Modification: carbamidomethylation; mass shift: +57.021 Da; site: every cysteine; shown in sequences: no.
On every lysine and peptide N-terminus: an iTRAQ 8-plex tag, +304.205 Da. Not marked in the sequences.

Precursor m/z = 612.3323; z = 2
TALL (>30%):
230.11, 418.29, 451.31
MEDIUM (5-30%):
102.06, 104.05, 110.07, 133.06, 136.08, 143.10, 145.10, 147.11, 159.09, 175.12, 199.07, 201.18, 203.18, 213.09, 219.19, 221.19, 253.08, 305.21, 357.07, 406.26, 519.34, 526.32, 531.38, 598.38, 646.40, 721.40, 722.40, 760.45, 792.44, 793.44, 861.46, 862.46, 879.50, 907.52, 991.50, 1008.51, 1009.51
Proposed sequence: LIDNFSPN
P(correct): 99%
Next best: none close
Mods: only the fixed ones
Chemical formula: C48[13C]7H86N13[15N]O17
Calculated monoisotopic mass: 1222.6501 Da
Intensity explained: 32%
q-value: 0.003
Protein match: Pyrroline-5-carboxylate synthetase (C7M84_005978, A0A3R7SUC6)
Termini: one end was not made by the enzyme
Assigned peaks: y1 (133.06), y2-NH3 (213.09), y2 (230.11), b1 (418.29), b2 (531.38), b3 (646.40), b4 (760.45), b5 (907.52)

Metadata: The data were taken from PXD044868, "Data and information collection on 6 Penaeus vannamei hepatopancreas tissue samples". The sample material stems from Penaeus vannamei. Sample details: material: hepatopancreas; treatment: white spot syndrome virus infection; time: 12 h post infection. The proteins underwent trypsin digestion. Instrument used: Q Exactive HF.